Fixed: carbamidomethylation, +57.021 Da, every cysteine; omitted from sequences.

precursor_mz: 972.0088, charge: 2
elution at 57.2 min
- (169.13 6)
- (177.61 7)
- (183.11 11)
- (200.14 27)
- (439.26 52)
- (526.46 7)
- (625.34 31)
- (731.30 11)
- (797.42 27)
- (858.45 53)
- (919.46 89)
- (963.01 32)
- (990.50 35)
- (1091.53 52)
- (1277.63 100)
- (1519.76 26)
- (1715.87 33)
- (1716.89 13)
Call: QVPVK(gg)WTAPEALNYGR, 90%
Explained intensity: 91%
Cleavages seen: 6 of 15
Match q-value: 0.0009
Protein match: Tyrosine-protein kinase Fes/Fps (Fes, P16879)
Organism: Mus musculus
Precursor neutral mass: 1942.003 Da
Residues the ladder does not order: Q1-V2, P3-V4, P9-R16
Peak annotations:
200.14: a2
439.26: internal-PVK(gg)
625.34: internal-PVK(gg)W
797.42: internal-PVK(gg)WTA
858.45: y14++
919.46: y8
963.01: precursor-H2O++
990.50: y9
1091.53: y10
1277.63: y11
1519.76: y12
1715.87: y14

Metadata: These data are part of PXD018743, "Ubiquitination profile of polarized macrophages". Species of origin: Mus musculus. Recorded for this sample: material: macrophages; treatment: vehicle (PBS); extract: K-ε-GG ubiquitin remnant peptide enrichment. The sample was digested using trypsin. The instrument in this experiment was Q Exactive; ions were fragmented by HCD.